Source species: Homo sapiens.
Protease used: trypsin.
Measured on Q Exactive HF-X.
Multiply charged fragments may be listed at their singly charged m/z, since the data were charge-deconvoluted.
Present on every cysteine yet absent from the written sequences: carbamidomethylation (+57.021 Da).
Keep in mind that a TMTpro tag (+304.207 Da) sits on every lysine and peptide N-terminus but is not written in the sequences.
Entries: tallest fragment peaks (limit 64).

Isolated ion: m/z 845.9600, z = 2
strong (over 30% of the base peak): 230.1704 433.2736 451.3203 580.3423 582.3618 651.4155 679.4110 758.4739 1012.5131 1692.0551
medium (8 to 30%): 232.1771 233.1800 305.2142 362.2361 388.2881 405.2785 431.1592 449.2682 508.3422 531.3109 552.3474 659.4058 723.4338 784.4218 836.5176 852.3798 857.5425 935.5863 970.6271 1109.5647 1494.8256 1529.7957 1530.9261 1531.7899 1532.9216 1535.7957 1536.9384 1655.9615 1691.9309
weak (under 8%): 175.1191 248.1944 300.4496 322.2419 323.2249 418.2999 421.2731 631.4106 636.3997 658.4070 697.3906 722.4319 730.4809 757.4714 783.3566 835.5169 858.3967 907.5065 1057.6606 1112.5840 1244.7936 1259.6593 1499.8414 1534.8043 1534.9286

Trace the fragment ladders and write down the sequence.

The precursor sits at m/z 845.9600 with charge 2+, so the neutral mass is 1689.905 Da.

y ions in order from the C-terminus, measured from water plus a proton (19.018):
y1 451.3203: +432.3025 = K(+304.21)
y2 582.3618: +131.0415 = M
y3 697.3906: +115.0288 = D
y4 784.4218: +87.0312 = S
y6 1012.5131: +228.0913 = a gap that fits D + L/I, or E + V, or M + P, or N + N (order open)
Between the last y ion and the whole peptide (MH+): 678.40 = a gap of unknown composition

b ions in order from the N-terminus, measured from a proton (1.007):
b1 433.2736: +432.2663 = Q with the terminal +304.21
b2 580.3423: +147.0687 = F
b3 679.4110: +99.0687 = V
b5 907.5065: +228.0955 = a gap that fits D + L/I, or E + V, or M + P, or N + N (order open)
b7 1109.5647: +202.0582 = a gap that fits A + M, or D + S (order open)
What remains between the final b ion and the whole peptide (MH+, less water)? 563.34 = a gap that fits K(+304.21) + M (order open)

The steps fix QFV{228.0955}SDMK, where a mass stands for residues that they leave open.

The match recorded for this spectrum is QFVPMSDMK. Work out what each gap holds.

228.0955: PM, 228.093 by calculation
The peptide's calculated mass is 1689.908 Da.

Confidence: near certain
Assigned peaks:
cleaved tag	305.2142
a(1)	405.2785
int. PMSD	431.1592
b(1)	433.2736
y(1)	451.3203
a(2)	552.3474
b(2)	580.3423
y(2)	582.3618
a(3)	651.4155
b(3)	679.4110
y(3)	697.3906
y(4)	784.4218
b(5)	907.5065
y(6)	1012.5131
b(7)	1109.5647